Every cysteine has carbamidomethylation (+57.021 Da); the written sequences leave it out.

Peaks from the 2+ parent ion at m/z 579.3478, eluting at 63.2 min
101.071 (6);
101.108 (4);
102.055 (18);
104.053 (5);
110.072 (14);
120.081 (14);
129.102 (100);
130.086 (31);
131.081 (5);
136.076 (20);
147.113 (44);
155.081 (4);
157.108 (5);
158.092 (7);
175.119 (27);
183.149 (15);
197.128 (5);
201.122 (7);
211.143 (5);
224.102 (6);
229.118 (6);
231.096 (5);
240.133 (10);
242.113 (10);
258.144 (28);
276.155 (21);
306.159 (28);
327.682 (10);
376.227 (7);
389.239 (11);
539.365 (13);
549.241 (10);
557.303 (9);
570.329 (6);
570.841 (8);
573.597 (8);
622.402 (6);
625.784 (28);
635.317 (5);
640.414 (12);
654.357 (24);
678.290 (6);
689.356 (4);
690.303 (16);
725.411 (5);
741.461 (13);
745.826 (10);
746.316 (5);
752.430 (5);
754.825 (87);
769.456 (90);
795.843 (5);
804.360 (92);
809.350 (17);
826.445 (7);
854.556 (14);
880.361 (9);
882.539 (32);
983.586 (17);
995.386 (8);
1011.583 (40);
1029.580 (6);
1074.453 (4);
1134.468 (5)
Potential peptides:
1) RLIGVTEIEK 99%
PTMs: none | Elemental formula: C51H92N14O16 | Calculated monoisotopic mass: 1156.6816 Da | Precursor error: -0.5 ppm | Cleavages seen: 5 of 9 | Neutral mass: 1156.681 Da | Order not shown by the fragments: R1-V5
Peak annotations:
  101.108 imm(K)
  102.055 imm(E)
  129.102 y1-H2O
  130.086 y1-NH3
  147.113 y1
  258.144 y2-H2O
  276.155 y2
  376.227 b7-H2O++
  389.239 y3
  539.365 b5
  622.402 b6-H2O
  640.414 b6
  741.461 a7
  752.430 b7-NH3
  769.456 b7
  882.539 b8
  983.586 a9
  1011.583 b9

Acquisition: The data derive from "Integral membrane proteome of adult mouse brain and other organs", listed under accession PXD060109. The analysed material came from Mus musculus. Sample details: genotype: wild type; material: forebrain; extract: integral membrane fraction (carbonate-extracted); time: adult. The peptides come from proteins digested with trypsin.